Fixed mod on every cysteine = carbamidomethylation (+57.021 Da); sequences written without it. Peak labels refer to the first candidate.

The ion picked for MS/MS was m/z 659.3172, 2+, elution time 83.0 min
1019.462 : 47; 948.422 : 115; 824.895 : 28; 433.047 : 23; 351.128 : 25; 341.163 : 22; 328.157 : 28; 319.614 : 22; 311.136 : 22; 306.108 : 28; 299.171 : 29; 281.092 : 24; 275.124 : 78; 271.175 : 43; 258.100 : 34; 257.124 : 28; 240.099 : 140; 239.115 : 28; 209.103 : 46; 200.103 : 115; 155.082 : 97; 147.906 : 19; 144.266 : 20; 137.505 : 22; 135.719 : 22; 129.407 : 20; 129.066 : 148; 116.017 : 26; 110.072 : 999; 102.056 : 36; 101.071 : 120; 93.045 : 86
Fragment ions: 948.422: y10 | 1019.462: y11 | 129.066: b2 | 200.103: b3 | 299.171: b4 | 101.071: a2 | 271.175: a4 | 257.124: internal-AGGA | 102.056: imm. E
Hits:
- GAAVAGGAAAESEEK (75%)

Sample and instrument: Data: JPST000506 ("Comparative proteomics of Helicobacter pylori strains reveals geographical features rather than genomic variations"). Peptides were produced with trypsin as the protease.